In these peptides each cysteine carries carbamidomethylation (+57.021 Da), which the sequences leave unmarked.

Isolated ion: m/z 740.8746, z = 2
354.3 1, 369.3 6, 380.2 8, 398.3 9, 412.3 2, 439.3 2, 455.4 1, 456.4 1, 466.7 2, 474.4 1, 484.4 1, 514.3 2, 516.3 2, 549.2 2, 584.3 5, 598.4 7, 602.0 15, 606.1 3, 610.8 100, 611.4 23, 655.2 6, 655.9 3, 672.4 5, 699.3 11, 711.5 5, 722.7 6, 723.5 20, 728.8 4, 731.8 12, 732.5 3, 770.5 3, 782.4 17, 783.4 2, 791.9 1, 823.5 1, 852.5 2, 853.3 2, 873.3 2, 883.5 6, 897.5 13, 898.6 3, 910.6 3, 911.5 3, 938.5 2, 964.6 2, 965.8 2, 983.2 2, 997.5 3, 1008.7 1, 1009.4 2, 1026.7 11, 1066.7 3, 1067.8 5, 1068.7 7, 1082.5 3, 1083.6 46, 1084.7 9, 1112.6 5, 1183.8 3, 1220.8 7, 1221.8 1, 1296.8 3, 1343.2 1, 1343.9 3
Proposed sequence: FIHGEDALNDAIR[+10.0083], confident, 99%
Molecular formula: C58[13C]6H99N15[15N]4O21; Explained intensity: 67%; Bonds covered: 10 of 12; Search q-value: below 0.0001; Protein's organism: Staphylococcus aureus
Marked peaks: 610.8 y11++, 1083.6 y10, 782.4 y7, 602.0 y11-H2O++, 897.5 y8, 731.8 parent-H2O++, 699.3 b6, 1026.7 y9, 1084.7 y10 13C, 398.3 b3, 380.2 b3-H2O, 598.4 y5, 369.3 y3, 883.5 b8, 584.3 b5, 1112.6 b10, 711.5 y6, 898.6 y8 13C, 770.5 b7, 997.5 b9, 1296.8 b12, 783.4 y7 13C, 484.4 y4

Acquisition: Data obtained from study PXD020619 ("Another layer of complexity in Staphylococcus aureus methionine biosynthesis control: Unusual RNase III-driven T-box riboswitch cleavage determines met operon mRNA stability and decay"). Taxonomy: Staphylococcus aureus subsp. aureus str. Newman. Recorded for this sample: strain: Newman; material: cells; medium: chemically defined medium without methionine; treatment: methionine addition after methionine deprivation; dose: 10 mM methionine. Protease for the digest: trypsin. Expect fragment mass errors of up to 0.5 m/z.